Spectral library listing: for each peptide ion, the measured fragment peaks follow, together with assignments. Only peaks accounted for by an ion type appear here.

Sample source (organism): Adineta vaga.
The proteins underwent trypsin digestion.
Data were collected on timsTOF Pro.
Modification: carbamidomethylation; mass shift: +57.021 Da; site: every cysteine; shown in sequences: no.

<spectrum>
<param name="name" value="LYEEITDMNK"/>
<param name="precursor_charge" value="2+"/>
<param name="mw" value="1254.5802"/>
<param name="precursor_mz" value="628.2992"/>
<mz_array>249.1608 277.1542 392.1993 406.1999 507.2261 507.2447 535.2413 608.2727 721.3574 832.3974 850.3993 961.4333 979.4439 1142.5038</mz_array>
<intensity_array>18 11 8 22 19 11 12 63 65 16 79 19 100 45</intensity_array>
<assignment>"a2" "b2" "y3" "b3" "y4" "a4" "b4" "y5" "y6" "y7-H2O" "y7" "y8-H2O" "y8" "y9"</assignment>
</spectrum>
Probability correct: 99%

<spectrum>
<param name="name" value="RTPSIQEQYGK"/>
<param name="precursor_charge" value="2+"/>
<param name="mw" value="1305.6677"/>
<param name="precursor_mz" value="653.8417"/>
<mz_array>367.2001 406.7198 478.2333 495.2559 527.3328 555.3268 580.7886 644.8325 683.3780 784.4345 812.4272 912.4868 940.4888 1075.5569 1103.5483 1160.5742 1306.6779</mz_array>
<intensity_array>2 3 2 2 1 5 1 3 5 3 8 3 8 2 2 3 100</intensity_array>
<assignment>"y3" "b7++" "y4-NH3" "y4" "a5" "b5" "b10++" "precursor-H2O++" "b6" "a7" "b7" "a8" "b8" "a9" "b9" "b10" "precursor"</assignment>
</spectrum>
Probability correct: 99%

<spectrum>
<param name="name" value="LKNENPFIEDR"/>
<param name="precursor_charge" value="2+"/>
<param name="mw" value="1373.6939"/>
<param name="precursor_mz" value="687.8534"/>
<mz_array>290.1449 356.2288 485.2695 582.2907 599.3111 622.2982 631.3162 678.8442 776.3949 890.4335 1002.4475 1019.4920 1133.5243</mz_array>
<intensity_array>9 9 9 9 9 12 21 53 100 37 11 25 76</intensity_array>
<assignment>"y2" "b3" "b4" "b5-NH3" "b5" "y10-H2O++" "y10++" "precursor-H2O++" "y6" "y7" "y8-NH3" "y8" "y9"</assignment>
</spectrum>
Probability correct: 99%

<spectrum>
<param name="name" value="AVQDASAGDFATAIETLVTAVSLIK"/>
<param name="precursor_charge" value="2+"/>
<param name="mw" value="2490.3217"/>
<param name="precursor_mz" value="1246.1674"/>
<mz_array>314.2099 414.1996 457.2400 460.3158 467.2275 485.2357 554.2559 559.3857 572.2717 625.2937 630.4263 643.3107 700.3245 731.4668 830.5330 1044.6638 1117.4985 1134.5093 1173.7108 1286.7858 1318.6295 2321.2222 2491.3320</mz_array>
<intensity_array>1 3 2 8 1 5 2 3 7 9 4 4 4 11 5 1 1 4 8 3 2 11 100</intensity_array>
<assignment>"internal TLV" "b4" "a5" "y4" "b5-H2O" "b5" "b6-H2O" "y5" "b6" "b7-H2O" "y6" "b7" "b8" "y7" "y8" "y10" "b12-NH3" "b12" "y11" "y12" "b14" "y23" "precursor"</assignment>
</spectrum>
Probability correct: 99%